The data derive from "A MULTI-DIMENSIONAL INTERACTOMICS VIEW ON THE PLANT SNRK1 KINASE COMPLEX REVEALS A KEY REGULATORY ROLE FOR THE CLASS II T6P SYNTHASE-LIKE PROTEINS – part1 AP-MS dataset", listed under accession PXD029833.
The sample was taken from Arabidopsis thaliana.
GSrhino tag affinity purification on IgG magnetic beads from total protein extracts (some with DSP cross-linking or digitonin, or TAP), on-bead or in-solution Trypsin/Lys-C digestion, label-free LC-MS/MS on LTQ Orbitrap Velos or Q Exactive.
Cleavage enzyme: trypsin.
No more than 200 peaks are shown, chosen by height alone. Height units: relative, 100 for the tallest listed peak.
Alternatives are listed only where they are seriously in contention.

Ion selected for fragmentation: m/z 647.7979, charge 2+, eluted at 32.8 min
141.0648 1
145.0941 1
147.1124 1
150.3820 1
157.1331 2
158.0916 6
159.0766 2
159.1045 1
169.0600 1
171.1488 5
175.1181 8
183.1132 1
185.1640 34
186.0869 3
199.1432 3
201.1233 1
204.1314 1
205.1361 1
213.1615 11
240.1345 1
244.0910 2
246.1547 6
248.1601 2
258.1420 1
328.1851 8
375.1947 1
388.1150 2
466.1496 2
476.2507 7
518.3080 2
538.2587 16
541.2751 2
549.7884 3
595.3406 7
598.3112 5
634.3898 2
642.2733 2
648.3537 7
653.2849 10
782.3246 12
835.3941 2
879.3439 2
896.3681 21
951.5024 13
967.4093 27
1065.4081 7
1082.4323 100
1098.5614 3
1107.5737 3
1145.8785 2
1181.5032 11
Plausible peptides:
1. LVDANEDYEAR, confident
Theoretical neutral mass: 1293.5837 Da | Intensity explained: 77% | Observed mass: 1293.581 Da | Order not fixed by the main ion series: none
Peak assignments: 158.0916 y1-NH3, 175.1181 y1, 185.1640 a2, 186.0869 internal AN, 213.1615 b2, 244.0910 internal NE, 246.1547 y2, 328.1851 b3, 375.1947 y3, 538.2587 y4, 653.2849 y5, 782.3246 y6, 879.3439 y7-NH3, 896.3681 y7, 967.4093 y8, 1065.4081 y9-NH3, 1082.4323 y9, 1181.5032 y10